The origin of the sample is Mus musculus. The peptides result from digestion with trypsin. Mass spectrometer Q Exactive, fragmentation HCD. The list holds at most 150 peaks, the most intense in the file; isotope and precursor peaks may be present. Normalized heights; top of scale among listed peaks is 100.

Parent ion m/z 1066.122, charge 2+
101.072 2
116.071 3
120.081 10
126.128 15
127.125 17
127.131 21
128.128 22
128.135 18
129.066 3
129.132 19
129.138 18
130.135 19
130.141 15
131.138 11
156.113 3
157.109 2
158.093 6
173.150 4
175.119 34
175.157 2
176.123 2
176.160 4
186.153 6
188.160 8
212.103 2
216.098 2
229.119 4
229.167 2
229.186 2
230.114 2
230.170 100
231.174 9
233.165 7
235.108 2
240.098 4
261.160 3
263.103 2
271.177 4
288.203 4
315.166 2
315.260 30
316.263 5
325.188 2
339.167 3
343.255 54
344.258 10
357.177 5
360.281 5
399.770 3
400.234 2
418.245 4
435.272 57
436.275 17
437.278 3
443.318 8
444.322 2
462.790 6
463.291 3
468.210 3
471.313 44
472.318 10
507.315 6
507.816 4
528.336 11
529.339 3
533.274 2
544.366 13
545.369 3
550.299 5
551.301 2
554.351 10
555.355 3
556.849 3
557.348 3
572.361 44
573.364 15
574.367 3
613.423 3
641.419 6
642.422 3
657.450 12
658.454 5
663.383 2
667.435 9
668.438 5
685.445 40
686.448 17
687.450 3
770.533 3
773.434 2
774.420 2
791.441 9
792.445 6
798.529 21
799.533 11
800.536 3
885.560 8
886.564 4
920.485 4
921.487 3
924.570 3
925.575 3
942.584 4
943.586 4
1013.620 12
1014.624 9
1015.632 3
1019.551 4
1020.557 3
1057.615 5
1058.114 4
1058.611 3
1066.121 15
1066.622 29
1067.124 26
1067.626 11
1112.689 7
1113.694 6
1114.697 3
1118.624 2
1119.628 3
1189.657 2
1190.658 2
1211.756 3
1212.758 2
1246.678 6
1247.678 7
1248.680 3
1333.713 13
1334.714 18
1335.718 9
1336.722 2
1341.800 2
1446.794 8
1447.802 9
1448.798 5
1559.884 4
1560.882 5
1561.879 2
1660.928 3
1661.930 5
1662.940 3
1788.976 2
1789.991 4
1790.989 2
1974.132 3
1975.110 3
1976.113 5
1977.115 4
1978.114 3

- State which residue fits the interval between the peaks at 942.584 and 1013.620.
  The peaks are 71.036 apart, matching alanine (A) with residue mass 71.037.

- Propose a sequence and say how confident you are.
  (tmt)-LQTLISGAVVEQLDFLR
Confidence: almost certain, 99%

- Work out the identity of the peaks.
  101.07 imm(Q), 120.08 imm(F), 126.13 reporter ion, 127.13 reporter ion, 127.13 reporter ion, 128.13 reporter ion, 128.14 reporter ion, 129.07 int. GA, 129.13 reporter ion, 129.14 reporter ion, 130.14 reporter ion, 130.14 reporter ion, 131.14 reporter ion, 157.11 y1-H2O, 158.09 y1-NH3, 175.12 y1, 176.12 y1 M+1, 212.10 int. QT-H2O, 216.10 int. SGA, 229.12 int. VE, 230.11 int. QT, 230.17 tag ion, 231.17 tag ion M+1, 233.17 int. FL-CO, 235.11 int. DF-CO, 261.16 int. FL, 263.10 int. DF, 271.18 y2-NH3, 288.20 y2, 315.17 int. SGAV, 315.26 a1, 316.26 a1 M+1, 339.17 int. VEQ-H2O, 343.26 b1, 344.26 b1 M+1, 357.18 int. VEQ, 418.25 y3-NH3, 435.27 y3, 436.28 y3 M+1, 437.28 y3 M+2, 443.32 a2, 444.32 a2 M+1, 471.31 b2, 472.32 b2 M+1, 533.27 y4-NH3, 544.37 a3, 545.37 a3 M+1, 550.30 y4, 551.30 y4 M+1, 554.35 b3-H2O, 555.36 b3-H2O M+1, 572.36 b3, 573.36 b3 M+1, 574.37 b3 M+2, 657.45 a4, 658.45 a4 M+1, 663.38 y5, 667.44 b4-H2O, 668.44 b4-H2O M+1, 685.45 b4, 686.45 b4 M+1, 687.45 b4 M+2, 770.53 a5, 773.43 y6-H2O, 774.42 y6-NH3, 791.44 y6, 792.45 y6 M+1, 798.53 b5, 799.53 b5 M+1, 800.54 b5 M+2, 885.56 b6, 886.56 b6 M+1, 920.49 y7, 921.49 y7 M+1, 924.57 b7-H2O, 925.58 b7-H2O M+1, 942.58 b7, 943.59 b7 M+1, 1013.62 b8, 1014.62 b8 M+1, 1015.63 b8 M+2, 1019.55 y8, 1020.56 y8 M+1, 1057.62 p-NH3++, 1058.11 p-NH3++ M+1, 1058.61 p-NH3++ M+2, 1066.12 p++, 1066.62 p++ M+1, 1067.12 p++ M+2, 1067.63 p++ M+3, 1112.69 b9, 1113.69 b9 M+1, 1114.70 b9 M+2, 1118.62 y9, 1119.63 y9 M+1, 1189.66 y10, 1190.66 y10 M+1, 1211.76 b10, 1212.76 b10 M+1, 1246.68 y11, 1247.68 y11 M+1, 1248.68 y11 M+2, 1333.71 y12, 1334.71 y12 M+1, 1335.72 y12 M+2, 1336.72 y12 M+3, 1446.79 y13, 1447.80 y13 M+1, 1448.80 y13 M+2, 1559.88 y14, 1560.88 y14 M+1, 1561.88 y14 M+2, 1660.93 y15, 1661.93 y15 M+1, 1662.94 y15 M+2, 1788.98 y16, 1789.99 y16 M+1, 1790.99 y16 M+2

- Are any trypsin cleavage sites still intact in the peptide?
  No.

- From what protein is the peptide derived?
  Phosphorylase b kinase regulatory subunit beta (Phkb, Q7TSH2), residues 648 to 664.

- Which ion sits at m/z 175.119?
  What appears at m/z 175.119 is y1, namely the last residue (R), charge 1+.

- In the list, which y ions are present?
  y1, y2, y3, y4, y5, y6, y7, y8, y9, y10, y11, y12, y13, y14, y15 and y16.